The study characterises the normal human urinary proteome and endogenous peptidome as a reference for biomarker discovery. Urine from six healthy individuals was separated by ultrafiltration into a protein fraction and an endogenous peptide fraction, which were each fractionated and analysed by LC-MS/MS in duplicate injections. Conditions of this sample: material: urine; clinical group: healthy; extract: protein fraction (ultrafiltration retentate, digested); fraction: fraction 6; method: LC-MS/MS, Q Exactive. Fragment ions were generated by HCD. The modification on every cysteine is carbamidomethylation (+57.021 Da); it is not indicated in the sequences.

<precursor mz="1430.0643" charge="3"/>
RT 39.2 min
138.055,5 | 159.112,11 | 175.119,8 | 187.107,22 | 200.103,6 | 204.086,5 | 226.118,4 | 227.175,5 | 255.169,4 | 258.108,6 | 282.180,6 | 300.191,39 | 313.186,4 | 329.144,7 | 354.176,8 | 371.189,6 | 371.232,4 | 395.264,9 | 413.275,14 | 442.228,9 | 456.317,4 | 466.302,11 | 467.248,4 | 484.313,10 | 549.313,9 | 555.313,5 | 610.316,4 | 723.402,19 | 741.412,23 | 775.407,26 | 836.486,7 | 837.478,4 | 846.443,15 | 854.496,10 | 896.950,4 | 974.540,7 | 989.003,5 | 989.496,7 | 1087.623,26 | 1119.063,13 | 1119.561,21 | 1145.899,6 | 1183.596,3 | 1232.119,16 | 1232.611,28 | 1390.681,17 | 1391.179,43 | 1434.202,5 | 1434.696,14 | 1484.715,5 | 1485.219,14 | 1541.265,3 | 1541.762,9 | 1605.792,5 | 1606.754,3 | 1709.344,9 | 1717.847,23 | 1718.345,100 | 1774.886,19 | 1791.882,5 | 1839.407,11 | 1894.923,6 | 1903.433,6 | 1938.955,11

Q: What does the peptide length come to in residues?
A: Its length is 40 residues.

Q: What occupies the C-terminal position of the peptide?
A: R, that is, arginine.

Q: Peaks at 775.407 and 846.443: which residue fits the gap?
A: For a gap of 71.036, the match is alanine (A), with residue mass 71.037.

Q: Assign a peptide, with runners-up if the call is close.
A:
1) SVLLAQELPQQLTSPGYPEPYGKGQESSTDIKAPEGFAVR, near certain

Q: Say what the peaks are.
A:
159.11 a2
175.12 y1
187.11 b2
200.10 internal AQ
226.12 internal PQ
227.18 internal LL
258.11 internal QE
282.18 b3-H2O
300.19 b3
313.19 internal LAQ
329.14 internal AQE
354.18 internal PQQ
371.19 internal QEL
395.26 b4-H2O
413.28 b4
442.23 internal LAQE
456.32 a5
466.30 b5-H2O
484.31 b5
549.31 y5
723.40 b7-H2O
741.41 b7
775.41 y7
836.49 b8-H2O
846.44 y8
854.50 b8
974.54 y9
989.00 y19 2+
989.50 y19 2+ M+1
1087.62 y10
1119.06 y21 2+
1119.56 y21 2+ M+1
1232.12 y23 2+
1232.61 y23 2+ M+1
1390.68 y26 2+
1391.18 y26 2+ M+1
1434.20 y27 2+
1434.70 y27 2+ M+1
1484.72 y28 2+
1485.22 y28 2+ M+1
1541.27 y29 2+
1541.76 y29 2+ M+1
1709.34 y32-NH3 2+
1717.85 y32 2+
1791.88 y17